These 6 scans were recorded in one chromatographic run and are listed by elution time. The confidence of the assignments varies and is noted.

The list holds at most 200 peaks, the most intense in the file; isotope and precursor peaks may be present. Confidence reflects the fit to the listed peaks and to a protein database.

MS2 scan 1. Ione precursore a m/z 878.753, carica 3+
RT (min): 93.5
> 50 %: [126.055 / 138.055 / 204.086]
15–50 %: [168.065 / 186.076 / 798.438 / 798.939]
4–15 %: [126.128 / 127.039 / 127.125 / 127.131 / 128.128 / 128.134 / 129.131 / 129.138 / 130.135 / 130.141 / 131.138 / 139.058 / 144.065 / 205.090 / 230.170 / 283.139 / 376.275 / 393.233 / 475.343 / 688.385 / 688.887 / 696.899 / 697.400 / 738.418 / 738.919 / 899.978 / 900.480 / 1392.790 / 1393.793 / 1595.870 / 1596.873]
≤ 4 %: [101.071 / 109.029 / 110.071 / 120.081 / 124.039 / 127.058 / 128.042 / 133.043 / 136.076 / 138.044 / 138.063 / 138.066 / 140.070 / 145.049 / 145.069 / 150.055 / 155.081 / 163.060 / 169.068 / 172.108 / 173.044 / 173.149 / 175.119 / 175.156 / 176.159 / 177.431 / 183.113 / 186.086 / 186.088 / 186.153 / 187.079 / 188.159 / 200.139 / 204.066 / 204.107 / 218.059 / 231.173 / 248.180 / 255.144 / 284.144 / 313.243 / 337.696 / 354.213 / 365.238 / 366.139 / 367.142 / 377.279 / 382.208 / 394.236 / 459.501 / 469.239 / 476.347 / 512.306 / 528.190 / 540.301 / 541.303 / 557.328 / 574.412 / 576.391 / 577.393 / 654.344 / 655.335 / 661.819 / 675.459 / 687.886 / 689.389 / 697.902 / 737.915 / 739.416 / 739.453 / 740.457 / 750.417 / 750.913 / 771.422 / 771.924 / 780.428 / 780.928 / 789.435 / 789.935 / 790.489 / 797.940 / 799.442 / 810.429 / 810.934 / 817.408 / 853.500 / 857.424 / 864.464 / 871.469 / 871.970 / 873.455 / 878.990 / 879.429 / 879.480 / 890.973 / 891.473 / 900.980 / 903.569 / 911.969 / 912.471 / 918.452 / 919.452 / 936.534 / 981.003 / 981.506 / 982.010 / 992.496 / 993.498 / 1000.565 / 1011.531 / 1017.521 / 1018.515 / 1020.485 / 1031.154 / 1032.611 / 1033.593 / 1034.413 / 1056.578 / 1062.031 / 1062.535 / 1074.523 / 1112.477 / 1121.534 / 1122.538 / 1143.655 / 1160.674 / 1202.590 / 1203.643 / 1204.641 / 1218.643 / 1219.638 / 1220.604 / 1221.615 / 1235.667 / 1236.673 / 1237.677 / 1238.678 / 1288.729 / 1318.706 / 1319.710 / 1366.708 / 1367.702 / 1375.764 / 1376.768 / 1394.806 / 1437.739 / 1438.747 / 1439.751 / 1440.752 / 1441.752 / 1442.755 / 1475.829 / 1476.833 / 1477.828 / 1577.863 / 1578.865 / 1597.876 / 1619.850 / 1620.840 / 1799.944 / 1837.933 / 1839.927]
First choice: (+229.16)-YFNYTVK(+229.16) with an N-glycan of about 1241 Da, composition not settled (0.90)
Explained peaks:
- tag reporter, 126.128
- tag reporter, 127.125
- tag reporter, 127.131
- tag reporter, 128.128
- tag reporter, 128.134
- tag reporter, 129.131
- tag reporter, 129.138
- tag reporter, 130.135
- tag reporter, 130.141
- tag reporter, 131.138
- HexNAc fragment oxonium, 138.055
- HexNAc fragment oxonium iso1, 139.058
- HexNAc fragment oxonium, 144.065
- HexNAc fragment oxonium iso1, 145.069
- HexNAc-2H2O oxonium, 168.065
- HexNAc-2H2O oxonium iso1, 169.068
- HexNAc-H2O oxonium, 186.076
- HexNAc oxonium, 204.086
- HexNAc oxonium iso1, 205.090
- cleaved tag, 230.170
- cleaved tag iso1, 231.173
- a_1, 365.238
- HexHexNAc oxonium, 366.139
- HexHexNAc oxonium iso1, 367.142
- y_1, 376.275
- y_1 iso1, 377.279
- b_1, 393.233
- b_1 iso1, 394.236
- y_2, 475.343
- y_2 iso1, 476.347
- b_2, 540.301
- b_2 iso1, 541.303
- y_3, 576.391
- y_3 iso1, 577.393
- b_3, 654.344
- Y0^2+, 696.899
- Y0^2+ iso1, 697.400
- Y0^2+ iso2, 697.902
- y_4, 739.453
- y_4 iso1, 740.457
- Y1^2+, 798.438
- Y1^2+ iso1, 798.939
- Y1^2+ iso2, 799.442
- Y2^2+, 899.978
- Y2^2+ iso1, 900.480
- Y2^2+ iso2, 900.980
- Y3^2+, 981.003
- Y3^2+ iso1, 981.506
- Y3^2+ iso2, 982.010
- Y0, 1392.790
- Y0 iso1, 1393.793
- Y0 iso2, 1394.806
- Y1, 1595.870
- Y1 iso1, 1596.873
- Y1 iso2, 1597.876

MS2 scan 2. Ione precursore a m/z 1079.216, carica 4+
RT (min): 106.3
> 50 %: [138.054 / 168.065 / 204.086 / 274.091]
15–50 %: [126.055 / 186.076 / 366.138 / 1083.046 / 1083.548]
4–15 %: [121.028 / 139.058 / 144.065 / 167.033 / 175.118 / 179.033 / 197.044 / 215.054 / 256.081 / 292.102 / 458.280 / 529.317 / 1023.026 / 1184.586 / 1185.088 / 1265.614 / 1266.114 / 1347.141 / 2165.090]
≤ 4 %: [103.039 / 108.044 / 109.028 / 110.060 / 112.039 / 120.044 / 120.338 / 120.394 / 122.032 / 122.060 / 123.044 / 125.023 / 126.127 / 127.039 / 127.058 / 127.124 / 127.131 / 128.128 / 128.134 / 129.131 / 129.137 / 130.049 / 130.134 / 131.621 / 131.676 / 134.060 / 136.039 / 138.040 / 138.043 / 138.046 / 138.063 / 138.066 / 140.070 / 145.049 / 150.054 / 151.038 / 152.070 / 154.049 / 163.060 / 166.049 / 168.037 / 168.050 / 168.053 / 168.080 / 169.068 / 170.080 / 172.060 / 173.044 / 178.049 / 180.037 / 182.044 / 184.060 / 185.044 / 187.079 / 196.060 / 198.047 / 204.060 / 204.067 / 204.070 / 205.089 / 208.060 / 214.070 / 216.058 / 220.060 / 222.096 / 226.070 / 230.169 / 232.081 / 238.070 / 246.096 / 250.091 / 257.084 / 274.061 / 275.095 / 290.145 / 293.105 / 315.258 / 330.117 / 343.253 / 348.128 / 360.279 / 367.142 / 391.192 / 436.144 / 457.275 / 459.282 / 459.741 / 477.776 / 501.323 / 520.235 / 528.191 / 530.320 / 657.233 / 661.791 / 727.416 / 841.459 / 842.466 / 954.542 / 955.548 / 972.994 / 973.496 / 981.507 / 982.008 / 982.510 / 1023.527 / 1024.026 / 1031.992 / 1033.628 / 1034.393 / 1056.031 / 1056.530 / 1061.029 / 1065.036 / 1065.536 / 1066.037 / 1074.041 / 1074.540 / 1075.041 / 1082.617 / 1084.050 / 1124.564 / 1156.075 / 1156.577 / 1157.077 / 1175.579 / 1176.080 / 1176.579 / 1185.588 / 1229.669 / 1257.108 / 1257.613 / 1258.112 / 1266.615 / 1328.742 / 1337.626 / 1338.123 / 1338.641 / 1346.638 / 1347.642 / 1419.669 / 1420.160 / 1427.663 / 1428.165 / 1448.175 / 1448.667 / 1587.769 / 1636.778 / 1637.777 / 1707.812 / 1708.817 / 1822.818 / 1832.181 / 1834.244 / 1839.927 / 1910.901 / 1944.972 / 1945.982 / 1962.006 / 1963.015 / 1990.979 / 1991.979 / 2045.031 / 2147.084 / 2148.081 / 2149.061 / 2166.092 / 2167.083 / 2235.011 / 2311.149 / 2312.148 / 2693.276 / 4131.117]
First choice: (+229.16)-LDAPTNLQFVN(+2350.83)ETDR via the M+1 peak (0.90)
Monoisotopic mass: 4311.8361 Da
Explained peaks:
- tag reporter, 126.127
- tag reporter, 127.124
- tag reporter, 127.131
- tag reporter, 128.128
- tag reporter, 128.134
- tag reporter, 129.131
- tag reporter, 129.137
- tag reporter, 130.134
- HexNAc fragment oxonium, 138.054
- HexNAc fragment oxonium iso1, 139.058
- HexNAc fragment oxonium, 144.065
- HexNAc-2H2O oxonium, 168.065
- HexNAc-2H2O oxonium iso1, 169.068
- y_1, 175.118
- HexNAc-H2O oxonium, 186.076
- HexNAc-H2O oxonium iso1, 187.079
- HexNAc oxonium, 204.086
- HexNAc oxonium iso1, 205.089
- cleaved tag, 230.169
- NeuAc-H2O oxonium, 274.091
- NeuAc-H2O oxonium iso1, 275.095
- NeuAc oxonium, 292.102
- NeuAc oxonium iso1, 293.105
- a_1, 315.258
- b_1, 343.253
- HexHexNAc oxonium, 366.138
- HexHexNAc oxonium iso1, 367.142
- b_2, 458.280
- b_2 iso1, 459.282
- Hex2HexNAc oxonium, 528.191
- b_3, 529.317
- b_3 iso1, 530.320
- HexHexNAcNeuAc oxonium, 657.233
- b_6, 841.459
- b_6 iso1, 842.466
- b_7, 954.542
- b_7 iso1, 955.548
- Y0^2+, 981.507
- Y0^2+ iso1, 982.008
- Y0^2+ iso2, 982.510
- Y1^2+, 1083.046
- Y1^2+ iso1, 1083.548
- Y1^2+ iso2, 1084.050
- Y1+Fuc^2+, 1156.075
- Y1+Fuc^2+ iso1, 1156.577
- Y1+Fuc^2+ iso2, 1157.077
- Y2^2+, 1184.586
- Y2^2+ iso1, 1185.088
- Y2^2+ iso2, 1185.588
- Y3^2+, 1265.614
- Y3^2+ iso1, 1266.114
- Y3^2+ iso2, 1266.615
- Y4^2+, 1346.638
- Y4^2+ iso1, 1347.141
- Y4^2+ iso2, 1347.642
- Y5^2+, 1427.663
- Y5^2+ iso1, 1428.165
- Y1, 2165.090
- Y1 iso1, 2166.092
- Y1 iso2, 2167.083

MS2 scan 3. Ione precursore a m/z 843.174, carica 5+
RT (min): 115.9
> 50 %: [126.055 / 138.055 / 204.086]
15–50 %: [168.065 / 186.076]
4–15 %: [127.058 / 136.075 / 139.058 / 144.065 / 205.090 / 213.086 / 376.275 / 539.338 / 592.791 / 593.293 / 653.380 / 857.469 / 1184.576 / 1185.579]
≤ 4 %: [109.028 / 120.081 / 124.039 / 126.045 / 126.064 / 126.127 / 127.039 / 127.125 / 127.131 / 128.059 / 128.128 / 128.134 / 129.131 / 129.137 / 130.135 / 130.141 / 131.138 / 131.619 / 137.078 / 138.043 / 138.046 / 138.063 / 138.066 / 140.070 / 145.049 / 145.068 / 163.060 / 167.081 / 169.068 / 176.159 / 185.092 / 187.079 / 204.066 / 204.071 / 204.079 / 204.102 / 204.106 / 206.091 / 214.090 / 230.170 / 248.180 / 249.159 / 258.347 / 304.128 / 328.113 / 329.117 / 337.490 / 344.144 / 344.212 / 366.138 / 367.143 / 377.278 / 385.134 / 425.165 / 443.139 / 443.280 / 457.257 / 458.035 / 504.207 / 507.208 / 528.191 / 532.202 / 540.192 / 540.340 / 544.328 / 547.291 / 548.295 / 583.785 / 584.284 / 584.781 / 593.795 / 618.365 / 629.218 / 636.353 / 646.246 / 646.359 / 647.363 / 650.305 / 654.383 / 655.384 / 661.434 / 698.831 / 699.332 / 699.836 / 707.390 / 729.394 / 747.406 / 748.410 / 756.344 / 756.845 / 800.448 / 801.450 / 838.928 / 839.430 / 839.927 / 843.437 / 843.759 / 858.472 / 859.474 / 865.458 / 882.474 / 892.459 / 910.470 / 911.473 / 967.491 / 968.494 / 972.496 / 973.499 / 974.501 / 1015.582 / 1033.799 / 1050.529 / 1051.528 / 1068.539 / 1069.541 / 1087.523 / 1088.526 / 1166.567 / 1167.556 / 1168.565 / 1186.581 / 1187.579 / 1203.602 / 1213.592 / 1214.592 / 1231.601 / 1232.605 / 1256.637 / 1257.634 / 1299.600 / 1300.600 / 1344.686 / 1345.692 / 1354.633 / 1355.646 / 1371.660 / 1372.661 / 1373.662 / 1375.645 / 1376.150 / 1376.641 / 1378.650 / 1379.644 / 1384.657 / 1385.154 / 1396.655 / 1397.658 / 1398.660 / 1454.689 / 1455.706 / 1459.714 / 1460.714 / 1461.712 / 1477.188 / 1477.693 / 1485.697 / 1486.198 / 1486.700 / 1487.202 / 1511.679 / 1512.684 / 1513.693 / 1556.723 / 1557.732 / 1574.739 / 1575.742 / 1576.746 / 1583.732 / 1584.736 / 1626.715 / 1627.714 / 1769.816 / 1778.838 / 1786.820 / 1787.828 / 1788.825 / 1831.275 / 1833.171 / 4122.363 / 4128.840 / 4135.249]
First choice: unassigned

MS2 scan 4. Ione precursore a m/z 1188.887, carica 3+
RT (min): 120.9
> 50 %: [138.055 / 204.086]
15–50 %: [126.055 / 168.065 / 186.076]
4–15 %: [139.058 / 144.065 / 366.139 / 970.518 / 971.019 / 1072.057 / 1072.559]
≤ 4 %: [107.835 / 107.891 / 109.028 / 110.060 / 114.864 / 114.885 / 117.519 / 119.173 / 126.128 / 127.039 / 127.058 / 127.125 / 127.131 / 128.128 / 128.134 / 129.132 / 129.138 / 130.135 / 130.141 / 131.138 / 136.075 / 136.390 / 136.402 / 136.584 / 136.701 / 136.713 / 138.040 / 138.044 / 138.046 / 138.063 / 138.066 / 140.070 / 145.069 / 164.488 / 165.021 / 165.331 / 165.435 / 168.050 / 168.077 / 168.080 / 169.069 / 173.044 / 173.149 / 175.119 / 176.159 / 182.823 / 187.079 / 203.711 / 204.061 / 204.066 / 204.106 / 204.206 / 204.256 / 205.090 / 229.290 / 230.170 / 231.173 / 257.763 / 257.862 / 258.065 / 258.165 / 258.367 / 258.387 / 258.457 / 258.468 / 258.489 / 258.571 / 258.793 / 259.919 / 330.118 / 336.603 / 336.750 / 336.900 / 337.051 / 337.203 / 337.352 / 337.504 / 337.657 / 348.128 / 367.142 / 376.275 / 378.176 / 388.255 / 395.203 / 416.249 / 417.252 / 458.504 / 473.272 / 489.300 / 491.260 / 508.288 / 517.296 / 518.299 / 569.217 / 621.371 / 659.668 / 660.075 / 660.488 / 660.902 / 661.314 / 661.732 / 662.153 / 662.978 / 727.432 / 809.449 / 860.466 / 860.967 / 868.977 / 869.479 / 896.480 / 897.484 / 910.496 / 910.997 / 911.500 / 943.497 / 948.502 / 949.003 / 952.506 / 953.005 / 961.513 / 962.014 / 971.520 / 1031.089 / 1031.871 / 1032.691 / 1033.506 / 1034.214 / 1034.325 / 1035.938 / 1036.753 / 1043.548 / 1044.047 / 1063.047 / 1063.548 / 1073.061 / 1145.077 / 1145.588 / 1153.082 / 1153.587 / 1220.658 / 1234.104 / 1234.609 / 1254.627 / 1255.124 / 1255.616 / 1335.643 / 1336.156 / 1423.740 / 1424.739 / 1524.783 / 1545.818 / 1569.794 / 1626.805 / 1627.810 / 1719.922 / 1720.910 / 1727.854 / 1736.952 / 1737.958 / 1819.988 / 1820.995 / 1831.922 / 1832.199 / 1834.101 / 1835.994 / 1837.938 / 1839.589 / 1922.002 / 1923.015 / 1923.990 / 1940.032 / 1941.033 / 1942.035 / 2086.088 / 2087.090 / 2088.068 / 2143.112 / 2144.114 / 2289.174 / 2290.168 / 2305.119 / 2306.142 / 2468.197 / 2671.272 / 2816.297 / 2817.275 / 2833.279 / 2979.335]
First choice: (+229.16)-WTPLNSSTIIGYR carrying about 1826 Da of N-glycan of unsettled composition, taking the precursor as the M+2 isotope peak (0.90)
Explained peaks:
- tag reporter, 126.128
- tag reporter, 127.125
- tag reporter, 127.131
- tag reporter, 128.128
- tag reporter, 128.134
- tag reporter, 129.132
- tag reporter, 129.138
- tag reporter, 130.135
- tag reporter, 130.141
- tag reporter, 131.138
- HexNAc fragment oxonium, 138.055
- HexNAc fragment oxonium iso1, 139.058
- HexNAc fragment oxonium, 144.065
- HexNAc fragment oxonium iso1, 145.069
- HexNAc-2H2O oxonium, 168.065
- HexNAc-2H2O oxonium iso1, 169.069
- y_1, 175.119
- HexNAc-H2O oxonium, 186.076
- HexNAc-H2O oxonium iso1, 187.079
- HexNAc oxonium, 204.086
- cleaved tag, 230.170
- cleaved tag iso1, 231.173
- HexHexNAc oxonium, 366.139
- HexHexNAc oxonium iso1, 367.142
- b_1, 416.249
- b_1 iso1, 417.252
- b_2, 517.296
- b_2 iso1, 518.299
- b_6-18, 910.496
- b_6-18 iso1, 911.500
- Y1^2+, 970.518
- Y1^2+ iso1, 971.019
- Y1^2+ iso2, 971.520
- Y2^2+, 1072.057
- Y2^2+ iso1, 1072.559
- Y2^2+ iso2, 1073.061
- Y1, 1940.032
- Y1 iso1, 1941.033
- Y1 iso2, 1942.035

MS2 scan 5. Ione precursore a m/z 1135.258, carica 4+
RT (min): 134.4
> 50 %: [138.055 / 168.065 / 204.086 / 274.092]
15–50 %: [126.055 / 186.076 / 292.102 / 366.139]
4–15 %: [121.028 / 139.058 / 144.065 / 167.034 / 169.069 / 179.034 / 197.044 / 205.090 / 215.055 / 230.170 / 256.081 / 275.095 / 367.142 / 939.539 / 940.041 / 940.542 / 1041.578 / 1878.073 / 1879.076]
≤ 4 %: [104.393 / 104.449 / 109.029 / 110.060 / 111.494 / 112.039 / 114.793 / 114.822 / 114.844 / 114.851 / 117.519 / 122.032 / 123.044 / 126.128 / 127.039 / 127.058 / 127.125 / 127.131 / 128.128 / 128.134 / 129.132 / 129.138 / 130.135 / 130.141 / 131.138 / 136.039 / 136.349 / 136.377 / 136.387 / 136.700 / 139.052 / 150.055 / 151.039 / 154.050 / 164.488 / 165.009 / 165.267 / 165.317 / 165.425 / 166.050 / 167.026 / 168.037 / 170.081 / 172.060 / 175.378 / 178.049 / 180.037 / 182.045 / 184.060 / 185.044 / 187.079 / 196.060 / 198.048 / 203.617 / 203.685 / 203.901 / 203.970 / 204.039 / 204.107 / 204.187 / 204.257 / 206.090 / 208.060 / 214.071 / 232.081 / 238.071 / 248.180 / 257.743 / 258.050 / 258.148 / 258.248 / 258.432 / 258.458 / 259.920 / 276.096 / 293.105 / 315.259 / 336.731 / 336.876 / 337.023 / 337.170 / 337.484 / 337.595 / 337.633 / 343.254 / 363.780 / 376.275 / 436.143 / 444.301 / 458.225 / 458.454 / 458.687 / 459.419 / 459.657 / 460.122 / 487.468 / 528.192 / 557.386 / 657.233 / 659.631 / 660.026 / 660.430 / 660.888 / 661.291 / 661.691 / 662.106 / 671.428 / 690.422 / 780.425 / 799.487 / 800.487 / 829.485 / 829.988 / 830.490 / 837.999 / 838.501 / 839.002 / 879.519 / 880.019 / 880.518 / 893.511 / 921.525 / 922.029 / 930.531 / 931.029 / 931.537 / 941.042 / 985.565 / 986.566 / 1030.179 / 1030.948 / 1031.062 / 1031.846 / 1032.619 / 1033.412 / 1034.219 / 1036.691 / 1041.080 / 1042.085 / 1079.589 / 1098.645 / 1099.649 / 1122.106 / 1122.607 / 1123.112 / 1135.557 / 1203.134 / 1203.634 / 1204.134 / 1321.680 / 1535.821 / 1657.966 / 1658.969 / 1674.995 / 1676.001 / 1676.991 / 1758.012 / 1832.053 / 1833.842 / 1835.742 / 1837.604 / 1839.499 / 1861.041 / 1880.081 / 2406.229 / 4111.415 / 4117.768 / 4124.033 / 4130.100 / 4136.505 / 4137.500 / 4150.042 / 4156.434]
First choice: (+229.16)-LTINQWISN(+2861.00)K(+229.16) via the M+2 peak (0.90)
Monoisotopic mass: 4534.9871 Da
Explained peaks:
- tag reporter, 126.128
- tag reporter, 127.125
- tag reporter, 127.131
- tag reporter, 128.128
- tag reporter, 128.134
- tag reporter, 129.132
- tag reporter, 129.138
- tag reporter, 130.135
- tag reporter, 130.141
- tag reporter, 131.138
- HexNAc fragment oxonium, 138.055
- HexNAc fragment oxonium iso1, 139.058
- HexNAc fragment oxonium, 144.065
- HexNAc-2H2O oxonium, 168.065
- HexNAc-2H2O oxonium iso1, 169.069
- HexNAc-H2O oxonium, 186.076
- HexNAc-H2O oxonium iso1, 187.079
- HexNAc oxonium, 204.086
- cleaved tag, 230.170
- NeuAc-H2O oxonium, 274.092
- NeuAc-H2O oxonium iso1, 275.095
- NeuAc-H2O oxonium iso2, 276.096
- NeuAc oxonium, 292.102
- NeuAc oxonium iso1, 293.105
- b_1, 343.254
- HexHexNAc oxonium, 366.139
- HexHexNAc oxonium iso1, 367.142
- y_1, 376.275
- b_2, 444.301
- Hex2HexNAc oxonium, 528.192
- b_3, 557.386
- HexHexNAcNeuAc oxonium, 657.233
- b_5, 799.487
- b_5 iso1, 800.487
- Y0^2+, 837.999
- Y0^2+ iso1, 838.501
- Y0^2+ iso2, 839.002
- Y1^2+, 939.539
- Y1^2+ iso1, 940.041
- Y1^2+ iso2, 940.542
- Y1^2+ iso3, 941.042
- b_6, 985.565
- b_6 iso1, 986.566
- Y2^2+, 1041.080
- Y2^2+ iso1, 1041.578
- Y2^2+ iso2, 1042.085
- b_7, 1098.645
- b_7 iso1, 1099.649
- Y3^2+, 1122.106
- Y3^2+ iso1, 1122.607
- Y3^2+ iso2, 1123.112
- Y4^2+, 1203.134
- Y4^2+ iso1, 1203.634
- Y4^2+ iso2, 1204.134
- Y0, 1674.995
- Y0 iso1, 1676.001
- Y0 iso2, 1676.991
- Y1, 1878.073
- Y1 iso1, 1879.076
- Y1 iso2, 1880.081

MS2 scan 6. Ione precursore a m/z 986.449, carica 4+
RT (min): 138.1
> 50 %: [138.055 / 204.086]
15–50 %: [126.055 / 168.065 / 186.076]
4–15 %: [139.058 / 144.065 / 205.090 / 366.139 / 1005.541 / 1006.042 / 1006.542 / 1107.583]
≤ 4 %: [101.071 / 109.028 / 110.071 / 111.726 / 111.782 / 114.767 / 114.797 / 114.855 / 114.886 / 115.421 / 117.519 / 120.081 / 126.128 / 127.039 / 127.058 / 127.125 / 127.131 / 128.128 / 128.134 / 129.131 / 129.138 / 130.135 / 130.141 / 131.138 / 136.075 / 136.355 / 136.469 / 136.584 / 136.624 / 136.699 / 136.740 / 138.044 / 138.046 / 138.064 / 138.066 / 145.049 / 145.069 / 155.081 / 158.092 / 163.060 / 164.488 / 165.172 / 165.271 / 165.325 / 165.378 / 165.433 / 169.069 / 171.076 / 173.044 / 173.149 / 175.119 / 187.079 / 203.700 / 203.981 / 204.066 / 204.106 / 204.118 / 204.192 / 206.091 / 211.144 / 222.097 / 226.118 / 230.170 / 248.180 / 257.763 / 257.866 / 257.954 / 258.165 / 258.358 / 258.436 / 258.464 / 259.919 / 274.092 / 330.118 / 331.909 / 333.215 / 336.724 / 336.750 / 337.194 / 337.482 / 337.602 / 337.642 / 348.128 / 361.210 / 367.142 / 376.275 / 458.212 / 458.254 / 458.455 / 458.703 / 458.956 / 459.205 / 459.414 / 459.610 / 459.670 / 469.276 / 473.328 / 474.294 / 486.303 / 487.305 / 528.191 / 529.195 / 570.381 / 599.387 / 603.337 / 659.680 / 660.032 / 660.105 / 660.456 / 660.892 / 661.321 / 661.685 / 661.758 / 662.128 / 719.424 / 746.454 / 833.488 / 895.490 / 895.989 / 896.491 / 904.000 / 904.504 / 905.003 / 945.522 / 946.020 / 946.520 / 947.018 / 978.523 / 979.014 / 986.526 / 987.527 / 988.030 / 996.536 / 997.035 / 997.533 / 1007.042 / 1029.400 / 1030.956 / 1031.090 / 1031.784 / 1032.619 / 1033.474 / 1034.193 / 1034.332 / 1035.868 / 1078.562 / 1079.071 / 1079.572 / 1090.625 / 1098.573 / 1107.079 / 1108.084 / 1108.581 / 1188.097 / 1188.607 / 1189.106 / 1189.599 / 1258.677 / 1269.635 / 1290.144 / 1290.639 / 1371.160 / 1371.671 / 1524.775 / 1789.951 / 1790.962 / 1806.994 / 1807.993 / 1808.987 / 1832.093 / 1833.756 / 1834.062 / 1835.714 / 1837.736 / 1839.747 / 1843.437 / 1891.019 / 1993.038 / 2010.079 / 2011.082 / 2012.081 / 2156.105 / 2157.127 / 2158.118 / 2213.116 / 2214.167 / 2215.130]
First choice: (+229.16)-MIENGSLSFLPTLR plus an N-glycan near 2134 Da; its composition is open, taking the precursor as the M+2 isotope peak (0.90)
Explained peaks:
- tag reporter, 126.128
- tag reporter, 127.125
- tag reporter, 127.131
- tag reporter, 128.128
- tag reporter, 128.134
- tag reporter, 129.131
- tag reporter, 129.138
- tag reporter, 130.135
- tag reporter, 130.141
- tag reporter, 131.138
- HexNAc fragment oxonium, 138.055
- HexNAc fragment oxonium iso1, 139.058
- HexNAc fragment oxonium, 144.065
- HexNAc fragment oxonium iso1, 145.069
- HexNAc-2H2O oxonium, 168.065
- HexNAc-2H2O oxonium iso1, 169.069
- y_1, 175.119
- HexNAc-H2O oxonium, 186.076
- HexNAc-H2O oxonium iso1, 187.079
- HexNAc oxonium, 204.086
- internal LP, 211.144
- cleaved tag, 230.170
- b_1, 361.210
- HexHexNAc oxonium, 366.139
- HexHexNAc oxonium iso1, 367.142
- y_4, 486.303
- y_4 iso1, 487.305
- Hex2HexNAc oxonium, 528.191
- Hex2HexNAc oxonium iso1, 529.195
- b_3, 603.337
- Y0^2+, 904.000
- Y0^2+ iso1, 904.504
- Y0^2+ iso2, 905.003
- Y1^2+, 1005.541
- Y1^2+ iso1, 1006.042
- Y1^2+ iso2, 1006.542
- Y1^2+ iso3, 1007.042
- Y2^2+, 1107.079
- Y2^2+ iso1, 1107.583
- Y2^2+ iso2, 1108.084
- Y2^2+ iso3, 1108.581
- Y1, 2010.079
- Y1 iso1, 2011.082
- Y1 iso2, 2012.081

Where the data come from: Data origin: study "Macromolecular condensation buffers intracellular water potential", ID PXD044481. Species: Mus musculus. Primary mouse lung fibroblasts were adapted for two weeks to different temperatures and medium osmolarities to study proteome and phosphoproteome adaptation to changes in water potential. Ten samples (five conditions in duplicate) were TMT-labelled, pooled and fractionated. Sample conditions: material: primary lung fibroblasts; tmt channels: control, hypoosmotic, hyperosmotic, low temperature, high temperature (duplicates) mixed in one run. Cleavage enzyme: trypsin. Peptides were fragmented with HCD and the spectra were recorded on Q Exactive.